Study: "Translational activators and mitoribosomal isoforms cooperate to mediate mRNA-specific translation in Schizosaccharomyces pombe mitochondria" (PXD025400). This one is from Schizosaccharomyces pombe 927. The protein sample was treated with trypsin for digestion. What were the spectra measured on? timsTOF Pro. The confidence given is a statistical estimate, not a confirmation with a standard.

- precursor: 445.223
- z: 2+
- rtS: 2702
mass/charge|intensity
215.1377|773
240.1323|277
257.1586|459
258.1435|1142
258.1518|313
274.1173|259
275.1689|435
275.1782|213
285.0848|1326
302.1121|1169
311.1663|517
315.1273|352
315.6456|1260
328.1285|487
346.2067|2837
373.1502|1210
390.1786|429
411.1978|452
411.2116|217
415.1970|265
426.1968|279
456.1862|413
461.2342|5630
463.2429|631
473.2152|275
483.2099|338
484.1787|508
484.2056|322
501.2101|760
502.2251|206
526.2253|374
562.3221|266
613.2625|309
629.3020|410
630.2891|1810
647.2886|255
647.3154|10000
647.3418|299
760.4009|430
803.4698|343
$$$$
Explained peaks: 275.1689 is y2 | 346.2067 is y3 | 461.2342 is y4 | 647.3154 is y5 | 760.4009 is y6 | 257.1586 is y2-H2O | 258.1435 is y2-NH3 | 629.3020 is y5-H2O | 630.2891 is y5-NH3 | 315.6456 is y5-NH3^2+ | 411.1978 is b3-H2O | 526.2253 is b4-H2O | 215.1377 is a2 | 274.1173 is int. WD-CO | 302.1121 is int. WD | 315.1273 is int. DAQ | 373.1502 is int. WDA | 415.1970 is int. IWD | 501.2101 is int. WDAQ
Candidate: EIWDAQK
Probability: 99%
Modified residues: none
Elemental formula: C40H60N10O13
Theoretical neutral mass: 888.4341 Da
Cleavages seen: 5 of 6
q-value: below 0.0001
Organism: Schizosaccharomyces pombe
Precursor neutral mass: 888.431 Da